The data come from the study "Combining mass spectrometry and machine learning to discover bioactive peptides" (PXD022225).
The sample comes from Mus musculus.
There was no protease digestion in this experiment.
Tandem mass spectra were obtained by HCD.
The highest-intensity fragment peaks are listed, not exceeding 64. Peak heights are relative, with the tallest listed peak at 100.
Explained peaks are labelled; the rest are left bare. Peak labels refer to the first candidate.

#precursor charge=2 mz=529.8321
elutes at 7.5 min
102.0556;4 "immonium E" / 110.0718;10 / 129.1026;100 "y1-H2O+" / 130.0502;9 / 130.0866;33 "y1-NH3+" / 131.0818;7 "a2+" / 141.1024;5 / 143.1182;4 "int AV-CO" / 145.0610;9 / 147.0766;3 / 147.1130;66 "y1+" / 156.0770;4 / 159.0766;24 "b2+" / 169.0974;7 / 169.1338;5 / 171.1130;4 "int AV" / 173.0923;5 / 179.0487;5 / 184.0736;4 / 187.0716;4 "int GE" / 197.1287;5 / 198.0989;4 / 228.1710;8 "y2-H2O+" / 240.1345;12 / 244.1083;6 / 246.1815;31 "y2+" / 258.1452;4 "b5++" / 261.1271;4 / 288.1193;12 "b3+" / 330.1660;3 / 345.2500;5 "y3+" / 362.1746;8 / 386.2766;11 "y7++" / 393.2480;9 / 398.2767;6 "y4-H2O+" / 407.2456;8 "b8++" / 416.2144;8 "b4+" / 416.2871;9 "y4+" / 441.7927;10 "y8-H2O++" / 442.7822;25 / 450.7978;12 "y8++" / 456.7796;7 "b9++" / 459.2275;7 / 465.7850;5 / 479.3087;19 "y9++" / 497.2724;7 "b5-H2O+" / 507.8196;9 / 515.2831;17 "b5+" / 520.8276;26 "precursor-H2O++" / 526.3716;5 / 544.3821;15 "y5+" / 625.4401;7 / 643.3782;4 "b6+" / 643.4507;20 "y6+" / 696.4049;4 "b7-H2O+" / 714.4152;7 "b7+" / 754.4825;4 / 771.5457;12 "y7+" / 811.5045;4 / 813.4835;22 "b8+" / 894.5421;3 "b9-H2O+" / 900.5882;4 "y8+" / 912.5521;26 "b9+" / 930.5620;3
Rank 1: TGEKVKAVVK
Est. probability: 0.99
Competing matches: none in contention
Explained intensity: 75%
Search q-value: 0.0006
From protein: Fatty acid-binding protein, liver (Fabp1, P12710)
Species: Mus musculus
Observed mass: 1057.650 Da